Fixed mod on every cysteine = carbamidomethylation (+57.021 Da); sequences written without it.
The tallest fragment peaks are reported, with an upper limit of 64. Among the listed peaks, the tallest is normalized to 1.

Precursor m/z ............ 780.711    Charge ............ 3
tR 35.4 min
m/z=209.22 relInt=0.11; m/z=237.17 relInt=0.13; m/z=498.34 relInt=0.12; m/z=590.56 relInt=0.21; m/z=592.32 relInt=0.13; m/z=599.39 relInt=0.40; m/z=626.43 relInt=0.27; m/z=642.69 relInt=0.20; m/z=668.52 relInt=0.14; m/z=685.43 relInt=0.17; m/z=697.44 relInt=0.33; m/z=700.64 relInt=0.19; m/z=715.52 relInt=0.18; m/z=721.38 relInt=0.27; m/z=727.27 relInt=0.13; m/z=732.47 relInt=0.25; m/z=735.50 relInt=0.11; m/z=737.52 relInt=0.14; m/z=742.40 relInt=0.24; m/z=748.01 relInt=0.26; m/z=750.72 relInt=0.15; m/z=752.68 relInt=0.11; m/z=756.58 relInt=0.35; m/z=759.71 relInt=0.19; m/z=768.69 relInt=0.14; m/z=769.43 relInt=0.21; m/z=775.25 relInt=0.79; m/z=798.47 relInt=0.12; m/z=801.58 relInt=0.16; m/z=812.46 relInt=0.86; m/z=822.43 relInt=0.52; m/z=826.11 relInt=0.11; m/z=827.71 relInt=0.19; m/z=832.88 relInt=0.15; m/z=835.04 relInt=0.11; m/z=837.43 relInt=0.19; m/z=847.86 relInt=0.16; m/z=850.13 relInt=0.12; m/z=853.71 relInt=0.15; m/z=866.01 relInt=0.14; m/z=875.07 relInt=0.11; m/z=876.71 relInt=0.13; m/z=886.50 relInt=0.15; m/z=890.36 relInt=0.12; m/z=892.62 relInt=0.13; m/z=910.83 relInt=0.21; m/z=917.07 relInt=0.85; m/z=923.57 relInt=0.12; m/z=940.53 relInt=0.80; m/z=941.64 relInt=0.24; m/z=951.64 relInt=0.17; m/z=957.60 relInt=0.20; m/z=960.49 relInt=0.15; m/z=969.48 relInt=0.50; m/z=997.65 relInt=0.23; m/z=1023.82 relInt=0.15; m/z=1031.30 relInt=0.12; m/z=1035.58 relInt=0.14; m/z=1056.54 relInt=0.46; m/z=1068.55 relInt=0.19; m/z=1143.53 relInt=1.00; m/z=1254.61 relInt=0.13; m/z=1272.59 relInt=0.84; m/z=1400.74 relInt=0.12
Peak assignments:
y5: 592.32
y6 +E: 721.38
y7 +T: 822.43
y8 +F: 969.48
y9 +S: 1056.54
y10 +S: 1143.53
y11 +E: 1272.59
y12 +K: 1400.74
y18^2: 1035.58
b4: 498.34
b5 +Q: 626.43
b6 +A: 697.44
b7 +D: 812.46
b8 +Q: 940.53
b9 +K: 1068.55
b10^2 +E: 599.39
b15^2: 875.07
y11-18: 1254.61
b10-18^2: 590.56
b14-18^2: 801.58
b15-18^2: 866.01
b8+i: 941.64
Best hit: NRNIQADQKESSFTETNTTR
Certainty: almost certain, 99%
Also possible: none in contention
Chemical formula: C94H154N32O38
Cleavages seen: 13 of 19
Neutral mass: 2339.111 Da
Order taken from the database: N1-R2, N3-I4, T16-R20

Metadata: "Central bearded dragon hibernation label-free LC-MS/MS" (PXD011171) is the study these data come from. The sample is from Pogona vitticeps. Peptides were produced with trypsin as the protease. Instrument = Orbitrap Fusion Lumos. Fragment m/z values are accurate only to about 0.5.